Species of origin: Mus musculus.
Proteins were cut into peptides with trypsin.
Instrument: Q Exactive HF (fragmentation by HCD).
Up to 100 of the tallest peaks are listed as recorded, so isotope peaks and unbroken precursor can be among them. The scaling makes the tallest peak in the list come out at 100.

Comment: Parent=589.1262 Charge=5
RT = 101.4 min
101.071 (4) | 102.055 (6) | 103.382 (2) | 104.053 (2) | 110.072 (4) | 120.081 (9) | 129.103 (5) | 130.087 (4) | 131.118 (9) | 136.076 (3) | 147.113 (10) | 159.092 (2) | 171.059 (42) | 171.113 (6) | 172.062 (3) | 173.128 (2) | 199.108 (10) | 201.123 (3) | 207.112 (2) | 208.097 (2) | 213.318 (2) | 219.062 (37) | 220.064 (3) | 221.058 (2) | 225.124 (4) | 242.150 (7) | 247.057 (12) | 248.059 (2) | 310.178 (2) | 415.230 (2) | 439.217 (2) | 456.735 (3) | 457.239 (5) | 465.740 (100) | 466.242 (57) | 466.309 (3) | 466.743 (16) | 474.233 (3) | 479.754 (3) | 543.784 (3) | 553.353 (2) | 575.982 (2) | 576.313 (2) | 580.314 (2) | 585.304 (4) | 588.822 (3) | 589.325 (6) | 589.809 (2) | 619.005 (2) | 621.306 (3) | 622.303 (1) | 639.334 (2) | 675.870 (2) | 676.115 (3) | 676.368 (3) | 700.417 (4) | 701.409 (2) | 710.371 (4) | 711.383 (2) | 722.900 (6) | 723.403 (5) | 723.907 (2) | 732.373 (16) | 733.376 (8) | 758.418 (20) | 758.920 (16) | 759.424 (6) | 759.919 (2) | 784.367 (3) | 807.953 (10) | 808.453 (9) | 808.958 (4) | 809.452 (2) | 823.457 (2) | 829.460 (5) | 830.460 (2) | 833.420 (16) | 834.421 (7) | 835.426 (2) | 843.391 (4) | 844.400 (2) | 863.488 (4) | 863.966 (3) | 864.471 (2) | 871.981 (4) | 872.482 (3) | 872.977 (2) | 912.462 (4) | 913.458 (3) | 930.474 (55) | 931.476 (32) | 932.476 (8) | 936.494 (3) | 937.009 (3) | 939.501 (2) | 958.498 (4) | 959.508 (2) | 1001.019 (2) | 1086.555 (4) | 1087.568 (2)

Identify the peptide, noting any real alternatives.
IQPRVISFEEQVASIRQHLASIYEK
Est. probability: 99%

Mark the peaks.
101.071 imm(Q), 102.055 imm(E), 110.072 imm(H), 120.081 imm(F), 129.103 y1-H2O+, 130.087 y1-NH3+, 136.076 imm(Y), 147.113 y1+, 225.124 b2-NH3+, 242.150 b2+, 439.217 y3+, 639.334 y5+, 710.371 y6+, 722.900 y12++, 723.403 y12++ M+1, 723.907 y12++ M+2, 758.418 y13++, 758.920 y13++ M+1, 759.424 y13++ M+2, 759.919 y13++ M+3, 807.953 y14++, 808.453 y14++ M+1, 808.958 y14++ M+2, 823.457 y7+, 871.981 y15++, 872.482 y15++ M+1, 872.977 y15++ M+2, 936.494 y16++, 1001.019 y17++

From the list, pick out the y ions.
y1, y3, y5, y6, y7, y12, y13, y14, y15, y16 and y17.